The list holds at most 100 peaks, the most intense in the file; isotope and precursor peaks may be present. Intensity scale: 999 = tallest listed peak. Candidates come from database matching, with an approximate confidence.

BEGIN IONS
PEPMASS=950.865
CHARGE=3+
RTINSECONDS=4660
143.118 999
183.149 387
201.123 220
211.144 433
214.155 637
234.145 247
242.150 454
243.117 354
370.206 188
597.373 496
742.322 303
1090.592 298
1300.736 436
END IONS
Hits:
1) [Carbamidomethyl]-LAQKVPTADLEDVLPLAEDITTILSK [40%]
Precursor neutral mass: 2849.573 Da
Fragment assignments: [(234.145, "y2"), (1090.592, "y10"), (1300.736, "y12"), (242.150, "b2"), (370.206, "b3"), (597.373, "b5"), (143.118, "a1"), (214.155, "a2"), (183.149, "LP-CO internal"), (201.123, "LS internal"), (211.144, "LP internal")]

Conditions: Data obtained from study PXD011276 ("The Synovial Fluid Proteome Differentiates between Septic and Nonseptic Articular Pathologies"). In terms of species, the sample is from Equus caballus. Conditions of this sample: material: synovial fluid; health: healthy; collection: post mortem, abattoir; extract: ProteoMiner low-abundance protein enrichment, on-bead tryptic digest. Proteins were digested with trypsin. Spectra from Q Exactive.